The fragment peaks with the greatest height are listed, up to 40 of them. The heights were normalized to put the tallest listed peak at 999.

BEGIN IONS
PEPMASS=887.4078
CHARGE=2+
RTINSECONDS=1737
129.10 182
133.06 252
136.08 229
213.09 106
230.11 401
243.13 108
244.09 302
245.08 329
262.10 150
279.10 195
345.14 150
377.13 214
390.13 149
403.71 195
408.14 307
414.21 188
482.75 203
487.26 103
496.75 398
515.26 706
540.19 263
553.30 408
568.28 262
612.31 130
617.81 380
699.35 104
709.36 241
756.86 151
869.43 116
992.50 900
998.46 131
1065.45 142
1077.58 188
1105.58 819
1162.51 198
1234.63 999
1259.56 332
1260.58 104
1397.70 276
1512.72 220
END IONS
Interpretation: AADRTPPPWLEYDEN (0.99)
Modified residues: none; Theoretical neutral mass: 1772.8006 Da; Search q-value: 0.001; Protein: Small ribosomal subunit protein uS4 (rpsD, A0A1M4Z049); Cleavage: one end was not made by the enzyme; Stretches of unproven order: A1-R4
Interpreted peaks: 133.06 [y1], 136.08 [immonium Y], 230.11 [a3], 243.13 [internal-LE], 244.09 [y2-H2O], 245.08 [y2-NH3], 262.10 [y2], 279.10 [internal-YD], 377.13 [y3], 390.13 [internal-EYD-H2O], 403.71 [b8(2+)], 408.14 [internal-EYD], 414.21 [b4], 487.26 [a5], 496.75 [b9(2+)], 515.26 [b5], 540.19 [y4], 553.30 [b10(2+)], 612.31 [b6], 617.81 [b11(2+)], 699.35 [b12(2+)], 709.36 [b7], 756.86 [b13(2+)], 992.50 [b9], 1065.45 [y8], 1077.58 [a10], 1105.58 [b10], 1162.51 [y9], 1234.63 [b11], 1259.56 [y10], 1397.70 [b12], 1512.72 [b13]

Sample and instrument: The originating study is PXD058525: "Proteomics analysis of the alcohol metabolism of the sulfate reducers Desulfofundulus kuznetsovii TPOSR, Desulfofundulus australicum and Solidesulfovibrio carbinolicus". Sample conditions: organism: Desulfofundulus kuznetsovii; strain: TPOSR; material: cells; genotype: wild type; treatment: electron donor: lactate (control); dose: 20 mM; time: mid-exponential phase; setting: 55 °C. The proteins were cleaved with trypsin. Acquisition details: instrument Orbitrap Exploris 480, fragmentation HCD.